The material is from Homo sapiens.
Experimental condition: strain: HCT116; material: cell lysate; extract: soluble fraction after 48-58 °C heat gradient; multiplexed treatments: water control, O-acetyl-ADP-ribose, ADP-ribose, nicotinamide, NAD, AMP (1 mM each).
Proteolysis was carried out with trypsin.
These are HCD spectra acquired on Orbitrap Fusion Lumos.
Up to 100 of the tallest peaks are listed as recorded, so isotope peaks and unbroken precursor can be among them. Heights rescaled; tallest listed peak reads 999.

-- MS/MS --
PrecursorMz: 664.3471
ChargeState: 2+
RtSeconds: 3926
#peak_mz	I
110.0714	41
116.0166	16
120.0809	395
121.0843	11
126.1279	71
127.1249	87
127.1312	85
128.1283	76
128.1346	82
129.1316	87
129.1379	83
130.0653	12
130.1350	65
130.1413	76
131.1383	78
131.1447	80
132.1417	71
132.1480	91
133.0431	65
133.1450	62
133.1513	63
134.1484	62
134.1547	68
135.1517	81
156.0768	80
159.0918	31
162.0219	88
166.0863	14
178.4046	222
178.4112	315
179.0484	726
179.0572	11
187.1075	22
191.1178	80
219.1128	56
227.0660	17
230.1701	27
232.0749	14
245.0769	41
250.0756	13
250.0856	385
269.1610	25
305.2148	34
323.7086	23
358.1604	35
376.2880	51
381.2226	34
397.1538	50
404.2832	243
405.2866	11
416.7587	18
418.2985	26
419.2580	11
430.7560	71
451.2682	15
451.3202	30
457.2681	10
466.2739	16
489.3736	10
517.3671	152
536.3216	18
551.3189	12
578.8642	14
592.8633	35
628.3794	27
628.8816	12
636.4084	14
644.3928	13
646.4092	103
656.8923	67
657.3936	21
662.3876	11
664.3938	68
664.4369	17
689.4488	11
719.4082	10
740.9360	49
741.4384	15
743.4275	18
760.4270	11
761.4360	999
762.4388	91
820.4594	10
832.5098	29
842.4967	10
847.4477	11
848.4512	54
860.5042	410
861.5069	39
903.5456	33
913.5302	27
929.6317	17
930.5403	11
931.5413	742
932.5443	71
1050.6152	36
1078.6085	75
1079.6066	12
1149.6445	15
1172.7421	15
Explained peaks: 761.4360 is b4, 931.5413 is b6, 179.0484 is y1, 860.5042 is b5, 120.0809 is imm F, 250.0856 is y2, 404.2832 is b1, 517.3671 is b2, 646.4092 is b3, 132.1480 is reporter ion, 762.4388 is b4+i, 127.1249 is reporter ion, 129.1316 is reporter ion, 127.1312 is reporter ion, 129.1379 is reporter ion, 128.1346 is reporter ion, 135.1517 is reporter ion, 131.1447 is reporter ion, 191.1178 is int. AF-CO, 131.1383 is reporter ion, 128.1283 is reporter ion, 130.1413 is reporter ion, 1078.6085 is b7, 932.5443 is b6+i, 132.1417 is reporter ion, 126.1279 is reporter ion, 134.1547 is reporter ion, 130.1350 is reporter ion, 133.0431 is imm C(cam), 133.1513 is reporter ion, 134.1484 is reporter ion, 133.1450 is reporter ion, 219.1128 is int. AF, 376.2880 is a1, 397.1538 is y3, 245.0769 is int. ED, 861.5069 is b5+i, 1050.6152 is a7, 358.1604 is int. IED, 305.2148 is cleaved tag, 903.5456 is a6, 832.5098 is a5, 913.5302 is b6-H2O, 743.4275 is b4-H2O, 227.0660 is int. ED-H2O, 1149.6445 is b8, 232.0749 is y2-H2O, 1079.6066 is b7+i, 121.0843 is imm F+i, 405.2866 is b1+i, 489.3736 is a2, 842.4967 is b5-H2O
Top candidate: [TMTpro]-VIEDVAFAC[Carbamidomethyl], probability 99%
Elemental formula: C53[13C]7H95N11[15N]2O18S
Calculated mass: 1326.6814 Da
Cleavages seen: 8 of 8
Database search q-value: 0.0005
Organism: Homo sapiens
Termini: one end was not made by the enzyme
Order taken from the database: none